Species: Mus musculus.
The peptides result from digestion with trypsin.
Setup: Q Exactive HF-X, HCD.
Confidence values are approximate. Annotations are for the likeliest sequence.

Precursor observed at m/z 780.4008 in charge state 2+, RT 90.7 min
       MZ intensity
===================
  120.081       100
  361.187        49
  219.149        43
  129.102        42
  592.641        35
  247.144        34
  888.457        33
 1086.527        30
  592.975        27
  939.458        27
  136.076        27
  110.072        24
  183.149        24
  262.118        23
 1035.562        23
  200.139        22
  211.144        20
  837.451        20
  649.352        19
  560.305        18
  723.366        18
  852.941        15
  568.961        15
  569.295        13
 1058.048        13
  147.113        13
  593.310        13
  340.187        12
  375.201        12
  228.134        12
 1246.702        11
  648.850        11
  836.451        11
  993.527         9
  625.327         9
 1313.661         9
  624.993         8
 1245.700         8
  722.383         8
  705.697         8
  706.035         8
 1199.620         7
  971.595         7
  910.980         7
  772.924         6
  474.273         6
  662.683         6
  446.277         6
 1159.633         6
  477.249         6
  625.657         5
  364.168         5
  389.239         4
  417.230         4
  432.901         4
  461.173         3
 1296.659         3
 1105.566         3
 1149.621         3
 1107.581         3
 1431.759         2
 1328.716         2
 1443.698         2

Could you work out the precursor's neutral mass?
Multiplying (m/z − 1.00728) by 2 gives a neutral mass of 1558.787 Da.

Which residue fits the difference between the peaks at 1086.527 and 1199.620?
A gap of 113.093 fits leucine or isoleucine (L/I), residue mass 113.084.

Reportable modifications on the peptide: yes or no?
Negative.

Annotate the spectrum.
120.081 → imm(F)
129.102 → y1-H2O
136.076 → imm(Y)
147.113 → y1
200.139 → int(NL-CO)
219.149 → a2
228.134 → int(NL)
247.144 → b2
262.118 → int(FN)
361.187 → b3
364.168 → int(LFC)
375.201 → int(FNL)
389.239 → y3
446.277 → a4
474.273 → b4
477.249 → int(LFCL)
560.305 → y5
723.366 → y6
836.451 → y7
939.458 → y8
1086.527 → y9
1199.620 → y10
1313.661 → y11
1443.698 → y12-NH3

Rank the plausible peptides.
VFNLFCLYGNIEK (99%)

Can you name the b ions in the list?
b2, b3 and b4.